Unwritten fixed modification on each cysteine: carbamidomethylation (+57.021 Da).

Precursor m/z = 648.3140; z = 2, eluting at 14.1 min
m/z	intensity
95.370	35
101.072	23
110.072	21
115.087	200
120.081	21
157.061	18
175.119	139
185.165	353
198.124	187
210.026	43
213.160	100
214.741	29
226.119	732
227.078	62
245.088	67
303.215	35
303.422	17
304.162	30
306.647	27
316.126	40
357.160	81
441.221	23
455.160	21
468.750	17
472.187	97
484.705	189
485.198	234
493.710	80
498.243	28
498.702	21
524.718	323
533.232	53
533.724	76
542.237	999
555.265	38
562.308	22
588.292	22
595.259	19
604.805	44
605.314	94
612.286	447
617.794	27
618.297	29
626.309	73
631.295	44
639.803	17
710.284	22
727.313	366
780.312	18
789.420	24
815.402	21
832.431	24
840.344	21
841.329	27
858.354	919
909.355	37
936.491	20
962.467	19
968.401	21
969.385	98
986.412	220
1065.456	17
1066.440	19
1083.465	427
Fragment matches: 175.12 (y1) | 304.16 (y2) | 441.22 (y3) | 498.24 (y4) | 555.27 (y5) | 612.29 (y6) | 306.65 (y6++) | 727.31 (y7) | 858.35 (y8) | 986.41 (y9) | 493.71 (y9++) | 1083.47 (y10) | 542.24 (y10++) | 213.16 (b2) | 595.26 (y6-NH3) | 710.28 (y7-NH3) | 840.34 (y8-H2O) | 841.33 (y8-NH3) | 968.40 (y9-H2O) | 969.39 (y9-NH3) | 484.71 (y9-H2O++) | 485.20 (y9-NH3++) | 1065.46 (y10-H2O) | 1066.44 (y10-NH3) | 533.23 (y10-H2O++) | 533.72 (y10-NH3++) | 185.17 (a2) | 639.80 (precursor-NH3++) | 198.12 (int(PQ-CO)) | 226.12 (int(PQ)) | 357.16 (int(PQM)) | 472.19 (int(PQMD)) | 101.07 (imm Q) | 110.07 (imm H)
Best candidate: LVPQMDGGGHER
Chance of being right: 99%
Modified residues: none | Precursor mass error: +3.6 ppm | Explained intensity: 81% | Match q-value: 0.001 | Measured neutral mass: 1294.613 Da

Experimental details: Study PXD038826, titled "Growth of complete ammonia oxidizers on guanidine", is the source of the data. Species sampled: Candidatus Nitrospira inopinata. Proteins were proteolysed with trypsin. Instrument used: Q Exactive HF. Fragmentation used: HCD.